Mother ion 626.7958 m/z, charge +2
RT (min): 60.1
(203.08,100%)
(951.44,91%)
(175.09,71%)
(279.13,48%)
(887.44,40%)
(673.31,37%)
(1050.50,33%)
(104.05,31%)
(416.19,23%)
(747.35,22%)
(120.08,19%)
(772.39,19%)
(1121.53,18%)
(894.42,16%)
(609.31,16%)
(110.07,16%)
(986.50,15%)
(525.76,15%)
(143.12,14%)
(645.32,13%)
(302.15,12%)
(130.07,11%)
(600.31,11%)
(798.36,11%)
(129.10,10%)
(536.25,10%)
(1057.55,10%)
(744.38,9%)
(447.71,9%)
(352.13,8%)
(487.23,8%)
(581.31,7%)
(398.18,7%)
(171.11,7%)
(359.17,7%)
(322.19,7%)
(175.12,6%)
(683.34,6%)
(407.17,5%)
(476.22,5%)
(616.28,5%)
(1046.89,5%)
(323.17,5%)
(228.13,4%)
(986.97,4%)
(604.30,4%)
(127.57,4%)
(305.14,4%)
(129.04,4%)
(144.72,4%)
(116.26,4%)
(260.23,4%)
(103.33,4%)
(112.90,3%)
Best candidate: MAVGFM(ox)LAHPY (0.99)
Modified residues: oxidation on M6; Elemental formula: C58H85N13O14S2; Calculated mass: 1251.5780 Da; Mass error: -0.8 ppm; Share of listed intensity explained: 76%; Bond coverage: 9 of 10; Neutral mass: 1251.577 Da; Residues the ladder does not order: P10-Y11
Peak assignments: 104.05 = M immonium; 110.07 = H immonium; 120.08 = F immonium; 143.12 = internal-AV-CO; 171.11 = internal-AV; 175.09 = a2; 203.08 = b2; 228.13 = internal-AVG; 279.13 = y2; 302.15 = b3; 352.13 = internal-GFM(ox); 359.17 = b4; 398.18 = y3-H2O; 416.19 = y3; 447.71 = y7++; 476.22 = y8++; 487.23 = y4; 525.76 = y9++; 600.31 = y5; 683.34 = y6-CH4SO; 747.35 = y6; 887.44 = y8-CH4SO; 894.42 = y7; 951.44 = y8; 986.50 = y9-CH4SO; 1050.50 = y9; 1057.55 = y10-CH4SO; 1121.53 = y10

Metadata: This one is from Homo sapiens. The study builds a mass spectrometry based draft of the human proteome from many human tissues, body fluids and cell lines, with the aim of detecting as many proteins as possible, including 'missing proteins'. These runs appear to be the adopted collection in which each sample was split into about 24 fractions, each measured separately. Fragmentation was done with HCD.